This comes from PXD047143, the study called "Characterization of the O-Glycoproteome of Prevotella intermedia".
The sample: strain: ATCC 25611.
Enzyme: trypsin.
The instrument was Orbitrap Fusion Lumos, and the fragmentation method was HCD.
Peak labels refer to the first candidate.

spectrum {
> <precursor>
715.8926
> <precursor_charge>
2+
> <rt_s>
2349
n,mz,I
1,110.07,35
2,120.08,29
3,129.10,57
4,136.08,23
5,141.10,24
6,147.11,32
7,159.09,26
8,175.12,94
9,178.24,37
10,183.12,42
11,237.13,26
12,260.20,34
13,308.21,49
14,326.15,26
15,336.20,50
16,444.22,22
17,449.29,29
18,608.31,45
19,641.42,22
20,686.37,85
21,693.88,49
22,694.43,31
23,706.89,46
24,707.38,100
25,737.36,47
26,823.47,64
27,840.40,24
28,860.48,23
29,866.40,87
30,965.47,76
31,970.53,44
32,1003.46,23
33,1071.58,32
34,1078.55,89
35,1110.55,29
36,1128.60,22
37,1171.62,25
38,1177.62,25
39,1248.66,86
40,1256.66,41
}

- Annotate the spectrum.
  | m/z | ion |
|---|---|
| 175.12 | y1 |
| 608.31 | y5 |
| 737.36 | y6 |
| 866.40 | y7 |
| 965.47 | y8 |
| 1078.55 | y9 |
| 1177.62 | y10 |
| 1248.66 | y11 |
| 183.12 | b1 |
| 694.43 | b6 |
| 823.47 | b7 |
| 970.53 | b8 |
| 1071.58 | b9 |
| 1128.60 | b10 |
| 1256.66 | b11 |
| 444.22 | y4-NH3 |
| 237.13 | b2-NH3 |
| 336.20 | b3-NH3 |
| 449.29 | b4-NH3 |
| 706.89 | precursor-H2O²⁺ |
| 707.38 | precursor-NH3²⁺ |
| 120.08 | imm. F |

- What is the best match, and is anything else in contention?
  (+26)-RAVLVEEFTGQR
Chance of being right: 0.90
Could also be: none close

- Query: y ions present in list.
  y1, y5, y6, y7, y8, y9, y10 and y11.

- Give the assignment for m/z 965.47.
  The signal at m/z 965.47 corresponds to y8, namely the last 8 residues (VEEFTGQR), charge 1+.

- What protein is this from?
  Outer membrane protein Omp28 (CTM58_08620, A0A2M8TW29), residues 38 to 49 (shared; other genes: 1).

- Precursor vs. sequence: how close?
  Expected m/z 715.8912; deviation +2.0 ppm.